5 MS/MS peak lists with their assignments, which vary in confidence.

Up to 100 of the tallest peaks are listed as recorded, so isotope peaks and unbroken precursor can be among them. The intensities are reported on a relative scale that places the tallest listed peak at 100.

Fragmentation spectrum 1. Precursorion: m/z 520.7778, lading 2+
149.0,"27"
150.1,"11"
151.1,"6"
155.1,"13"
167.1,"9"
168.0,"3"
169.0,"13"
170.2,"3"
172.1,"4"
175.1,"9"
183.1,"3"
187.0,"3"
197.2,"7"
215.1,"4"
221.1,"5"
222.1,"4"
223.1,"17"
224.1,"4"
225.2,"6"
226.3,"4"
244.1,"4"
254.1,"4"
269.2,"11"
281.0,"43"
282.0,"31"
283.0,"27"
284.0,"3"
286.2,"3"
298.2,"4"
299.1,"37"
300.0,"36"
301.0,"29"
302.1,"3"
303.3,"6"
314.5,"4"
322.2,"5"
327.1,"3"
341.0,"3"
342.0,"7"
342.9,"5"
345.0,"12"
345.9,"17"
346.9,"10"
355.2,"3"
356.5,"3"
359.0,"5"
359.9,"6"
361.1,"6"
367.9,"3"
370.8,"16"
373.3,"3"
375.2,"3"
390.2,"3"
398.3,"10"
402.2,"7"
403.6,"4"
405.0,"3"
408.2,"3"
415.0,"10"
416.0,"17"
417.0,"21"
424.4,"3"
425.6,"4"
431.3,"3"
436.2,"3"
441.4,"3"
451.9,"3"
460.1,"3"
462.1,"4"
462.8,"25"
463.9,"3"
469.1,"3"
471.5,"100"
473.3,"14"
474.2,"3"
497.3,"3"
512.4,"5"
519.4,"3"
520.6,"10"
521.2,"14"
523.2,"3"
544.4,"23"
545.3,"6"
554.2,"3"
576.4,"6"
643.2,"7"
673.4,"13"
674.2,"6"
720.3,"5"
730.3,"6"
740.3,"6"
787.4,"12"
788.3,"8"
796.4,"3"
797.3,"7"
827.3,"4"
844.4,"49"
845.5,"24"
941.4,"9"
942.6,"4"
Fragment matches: a2 169.0; y1 175.1; b2 197.2; b3 254.1; y2-NH3 286.2; y2 303.3; y3 402.2; y9(2+) 471.5; y4 473.3; y4 13C 474.2; b5 497.3; y5 544.4; y5 13C 545.3; y6 673.4; y6 13C 674.2; y7 787.4; y8 844.4; y8 13C 845.5; y9 941.4; y9 13C 942.6
Candidate: VPGNQ(+0.98)AAVQR - 0.95
Intensity explained: 32%
Residues the ladder does not order: none

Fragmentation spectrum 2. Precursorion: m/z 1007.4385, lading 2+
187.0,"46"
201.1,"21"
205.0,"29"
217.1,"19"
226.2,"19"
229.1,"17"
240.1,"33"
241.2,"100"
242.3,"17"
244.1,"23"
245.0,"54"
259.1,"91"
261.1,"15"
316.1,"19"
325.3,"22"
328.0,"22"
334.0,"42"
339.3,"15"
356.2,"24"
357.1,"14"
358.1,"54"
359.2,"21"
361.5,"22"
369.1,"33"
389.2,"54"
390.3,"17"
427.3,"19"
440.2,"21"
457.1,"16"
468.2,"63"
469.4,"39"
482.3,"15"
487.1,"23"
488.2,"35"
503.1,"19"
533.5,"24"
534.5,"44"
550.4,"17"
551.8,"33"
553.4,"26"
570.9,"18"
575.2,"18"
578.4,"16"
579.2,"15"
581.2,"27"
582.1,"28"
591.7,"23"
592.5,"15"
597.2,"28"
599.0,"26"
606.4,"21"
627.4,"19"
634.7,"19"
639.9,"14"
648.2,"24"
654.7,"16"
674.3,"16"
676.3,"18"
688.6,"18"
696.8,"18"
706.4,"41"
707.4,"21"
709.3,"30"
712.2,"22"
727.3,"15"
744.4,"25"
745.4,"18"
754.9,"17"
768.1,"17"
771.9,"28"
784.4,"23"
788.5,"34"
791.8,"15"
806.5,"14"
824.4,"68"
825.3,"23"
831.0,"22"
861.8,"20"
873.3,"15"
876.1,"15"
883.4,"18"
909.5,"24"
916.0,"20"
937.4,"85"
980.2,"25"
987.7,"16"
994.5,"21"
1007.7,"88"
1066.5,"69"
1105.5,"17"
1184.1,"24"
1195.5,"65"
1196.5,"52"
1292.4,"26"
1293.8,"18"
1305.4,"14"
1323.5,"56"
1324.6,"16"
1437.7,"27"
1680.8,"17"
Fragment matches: y2-H2O 187.0; y2 205.0; y3 334.0; a4 440.2; b4 468.2; b5 581.2; b6 709.3; b7 824.4; b7 13C 825.3; b8 937.4; b9 1066.5; b10 1195.5; b10 13C 1196.5; y11 1305.4; b11 1323.5; b11 13C 1324.6; b14 1680.8
Candidate: MQAHIQDLEEQLDEEEG - 0.99
Intensity explained: 26%
Residues the ladder does not order: M1-H4, L12-E14, E16-G17

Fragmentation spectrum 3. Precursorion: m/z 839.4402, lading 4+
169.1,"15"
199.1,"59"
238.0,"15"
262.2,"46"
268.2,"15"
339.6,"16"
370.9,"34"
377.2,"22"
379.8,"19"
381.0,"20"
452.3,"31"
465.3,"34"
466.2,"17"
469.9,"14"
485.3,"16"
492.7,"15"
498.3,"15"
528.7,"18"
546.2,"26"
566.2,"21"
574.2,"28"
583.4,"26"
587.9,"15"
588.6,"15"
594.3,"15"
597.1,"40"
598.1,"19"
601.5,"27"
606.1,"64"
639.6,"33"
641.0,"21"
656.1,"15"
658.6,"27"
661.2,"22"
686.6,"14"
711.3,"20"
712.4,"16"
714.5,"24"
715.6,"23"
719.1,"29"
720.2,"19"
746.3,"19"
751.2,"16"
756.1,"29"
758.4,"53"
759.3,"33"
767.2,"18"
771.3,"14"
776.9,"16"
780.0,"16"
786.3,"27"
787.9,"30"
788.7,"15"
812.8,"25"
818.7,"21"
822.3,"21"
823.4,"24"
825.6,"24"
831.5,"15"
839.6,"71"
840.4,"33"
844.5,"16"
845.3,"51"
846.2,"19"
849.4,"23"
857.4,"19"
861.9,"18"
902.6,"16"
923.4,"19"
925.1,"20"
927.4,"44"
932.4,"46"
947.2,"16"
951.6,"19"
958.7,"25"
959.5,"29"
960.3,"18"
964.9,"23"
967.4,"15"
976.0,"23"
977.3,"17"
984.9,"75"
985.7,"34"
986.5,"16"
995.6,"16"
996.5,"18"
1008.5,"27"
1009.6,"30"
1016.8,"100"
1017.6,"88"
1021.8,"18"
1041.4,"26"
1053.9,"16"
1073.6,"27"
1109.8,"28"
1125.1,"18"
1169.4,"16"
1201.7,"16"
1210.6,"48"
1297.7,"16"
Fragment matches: nothing assigned
Candidate: no reliable match

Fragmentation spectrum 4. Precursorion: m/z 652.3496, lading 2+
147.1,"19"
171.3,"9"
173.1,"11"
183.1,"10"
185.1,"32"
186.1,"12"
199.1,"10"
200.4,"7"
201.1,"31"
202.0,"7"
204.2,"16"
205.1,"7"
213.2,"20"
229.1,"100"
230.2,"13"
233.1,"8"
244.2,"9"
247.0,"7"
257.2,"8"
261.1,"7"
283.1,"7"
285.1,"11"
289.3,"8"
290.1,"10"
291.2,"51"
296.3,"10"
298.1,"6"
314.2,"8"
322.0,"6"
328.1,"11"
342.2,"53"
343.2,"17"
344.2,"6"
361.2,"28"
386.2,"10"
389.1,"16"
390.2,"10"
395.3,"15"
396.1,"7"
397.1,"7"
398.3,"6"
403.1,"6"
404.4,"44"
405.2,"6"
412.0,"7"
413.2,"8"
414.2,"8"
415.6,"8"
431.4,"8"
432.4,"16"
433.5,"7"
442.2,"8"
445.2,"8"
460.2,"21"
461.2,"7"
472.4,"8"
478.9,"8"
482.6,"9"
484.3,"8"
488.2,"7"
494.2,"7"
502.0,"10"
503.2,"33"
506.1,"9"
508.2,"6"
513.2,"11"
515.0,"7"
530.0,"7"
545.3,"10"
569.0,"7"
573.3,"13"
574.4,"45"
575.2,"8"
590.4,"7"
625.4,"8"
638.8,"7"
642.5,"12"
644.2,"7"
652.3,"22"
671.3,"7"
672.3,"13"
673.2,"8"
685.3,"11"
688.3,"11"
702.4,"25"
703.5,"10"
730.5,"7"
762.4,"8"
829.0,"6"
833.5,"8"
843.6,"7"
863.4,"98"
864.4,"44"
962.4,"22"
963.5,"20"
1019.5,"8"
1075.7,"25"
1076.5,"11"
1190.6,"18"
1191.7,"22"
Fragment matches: y1 147.1; a2 201.1; y2 204.2; b2 229.1; y3 291.2; a3 314.2; b3 342.2; y4-H2O 386.2; y4 404.4; y4 13C 405.2; a4 413.2; y8(2+) 432.4; y5 503.2; a5 573.3; y6 574.4; a6 702.4; b6 730.5; y8 863.4; y8 13C 864.4; y9 962.4; y10 1075.7; y10 13C 1076.5; y11 1190.6
Candidate: IDLVC(+57.02)Q(+0.98)AVLSGK - 0.99
Intensity explained: 48%
Residues the ladder does not order: C5-Q6

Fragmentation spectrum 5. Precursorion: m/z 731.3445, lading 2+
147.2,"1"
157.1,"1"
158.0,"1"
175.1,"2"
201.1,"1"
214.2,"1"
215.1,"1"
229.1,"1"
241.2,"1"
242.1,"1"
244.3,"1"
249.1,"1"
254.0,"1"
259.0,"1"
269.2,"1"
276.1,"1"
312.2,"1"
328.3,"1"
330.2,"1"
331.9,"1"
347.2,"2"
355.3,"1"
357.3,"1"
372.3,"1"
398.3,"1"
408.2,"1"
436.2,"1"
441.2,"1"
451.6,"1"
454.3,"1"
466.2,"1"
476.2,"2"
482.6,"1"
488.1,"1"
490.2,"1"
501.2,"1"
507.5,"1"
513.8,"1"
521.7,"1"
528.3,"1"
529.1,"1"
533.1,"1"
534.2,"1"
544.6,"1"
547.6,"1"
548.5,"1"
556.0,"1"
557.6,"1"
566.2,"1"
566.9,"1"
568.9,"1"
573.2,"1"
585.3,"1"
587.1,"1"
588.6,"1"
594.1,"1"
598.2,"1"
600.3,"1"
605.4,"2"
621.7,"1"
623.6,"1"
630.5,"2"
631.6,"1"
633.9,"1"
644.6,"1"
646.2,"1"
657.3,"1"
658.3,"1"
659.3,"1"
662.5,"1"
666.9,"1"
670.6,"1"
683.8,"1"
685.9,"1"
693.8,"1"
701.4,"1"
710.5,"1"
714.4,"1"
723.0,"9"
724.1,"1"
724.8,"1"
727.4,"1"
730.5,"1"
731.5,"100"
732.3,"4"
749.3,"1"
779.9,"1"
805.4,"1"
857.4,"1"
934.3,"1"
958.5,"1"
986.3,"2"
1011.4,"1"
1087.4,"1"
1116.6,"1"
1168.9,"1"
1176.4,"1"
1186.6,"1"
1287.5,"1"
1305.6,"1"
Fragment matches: y1-H2O 157.1; y1-NH3 158.0; y1 175.1; b2-NH3 269.2; y2 276.1; y3-NH3 330.2; y3 347.2; y4 476.2; b4 528.3; y5 605.4; b5 657.3; y7 805.4; b7 857.4; y8 934.3; a8 958.5; b8 986.3; a9 1087.4; y10 1176.4; b10 1186.6; b11 1287.5; y11 1305.6
Candidate: RQ(+0.98)LEEAEEEATR - 0.99
Intensity explained: 12%
Residues the ladder does not order: L3-E4, A6-E7

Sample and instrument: Species of origin: Homo sapiens. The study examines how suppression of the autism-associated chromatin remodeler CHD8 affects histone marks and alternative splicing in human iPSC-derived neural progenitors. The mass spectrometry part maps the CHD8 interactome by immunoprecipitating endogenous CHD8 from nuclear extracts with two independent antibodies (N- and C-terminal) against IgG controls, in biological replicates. Nuclear fraction immunoprecipitation of CHD8 with Protein A-Sepharose; short SDS-PAGE, whole-lane in-gel trypsin digestion, C18 stage-tip desalting; Easy-nLC 1200, 25 cm C18 column, 85 min gradient; Orbitrap Fusion DDA with HCD, ion-trap MS/MS. Sample details: strain: iPSC-derived neural progenitor line GM8330-8; material: nuclear fraction; treatment: CHD8 immunoprecipitation (antibody NB100-60418, C-terminal); extract: co-immunoprecipitate, in-gel trypsin digest. The protein sample was treated with trypsin for digestion. The fragmentation method was HCD, and the measurements were made on Orbitrap Fusion. Fragment masses are of low resolution, good to about 0.5 m/z.